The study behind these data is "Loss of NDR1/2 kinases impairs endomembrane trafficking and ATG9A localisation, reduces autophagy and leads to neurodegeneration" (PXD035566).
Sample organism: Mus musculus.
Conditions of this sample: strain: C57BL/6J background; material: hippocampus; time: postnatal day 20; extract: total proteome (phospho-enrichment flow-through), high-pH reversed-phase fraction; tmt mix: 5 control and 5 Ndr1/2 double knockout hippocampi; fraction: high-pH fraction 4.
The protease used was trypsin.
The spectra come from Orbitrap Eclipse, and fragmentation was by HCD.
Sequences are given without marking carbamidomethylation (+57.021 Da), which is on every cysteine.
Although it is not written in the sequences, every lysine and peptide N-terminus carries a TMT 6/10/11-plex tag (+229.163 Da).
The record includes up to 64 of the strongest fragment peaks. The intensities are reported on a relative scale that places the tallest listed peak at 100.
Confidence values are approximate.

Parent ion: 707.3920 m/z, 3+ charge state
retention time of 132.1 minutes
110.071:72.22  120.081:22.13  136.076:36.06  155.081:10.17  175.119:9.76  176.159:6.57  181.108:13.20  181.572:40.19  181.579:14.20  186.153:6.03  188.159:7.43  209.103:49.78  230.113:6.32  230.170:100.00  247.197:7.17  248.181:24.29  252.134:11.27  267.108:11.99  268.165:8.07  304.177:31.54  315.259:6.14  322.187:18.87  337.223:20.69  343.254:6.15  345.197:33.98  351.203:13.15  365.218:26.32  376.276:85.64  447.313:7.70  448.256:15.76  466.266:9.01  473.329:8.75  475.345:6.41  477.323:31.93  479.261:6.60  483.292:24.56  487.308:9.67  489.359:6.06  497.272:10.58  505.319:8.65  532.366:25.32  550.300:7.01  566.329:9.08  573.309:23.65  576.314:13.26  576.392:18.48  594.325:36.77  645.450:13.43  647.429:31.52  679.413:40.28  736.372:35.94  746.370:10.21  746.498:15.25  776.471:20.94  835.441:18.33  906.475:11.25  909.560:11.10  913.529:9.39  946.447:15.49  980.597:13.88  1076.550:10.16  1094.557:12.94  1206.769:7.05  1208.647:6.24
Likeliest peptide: N(+0.98)LDYVATSIHEAVTK 99%
Modified residues: deamidation on N1; Molecular formula: C89[13C]8H156N20[15N]2O30; Monoisotopic mass: 2119.1567 Da; Share of listed intensity explained: 44%; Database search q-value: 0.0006; Species: Mus musculus; Residues whose order the peaks leave open: L2-D3, T7-S8
Fragment annotation: 376.28 [y1], 477.32 [y2], 576.39 [y3], 647.43 [y4], 776.47 [y5], 913.53 [y6], 345.20 [b1], 573.31 [b3], 736.37 [b4], 835.44 [b5], 906.48 [b6], 1094.56 [b8], 1076.55 [b8-H2O], 110.07 [immonium H], 136.08 [immonium Y], 230.17 [tag ion]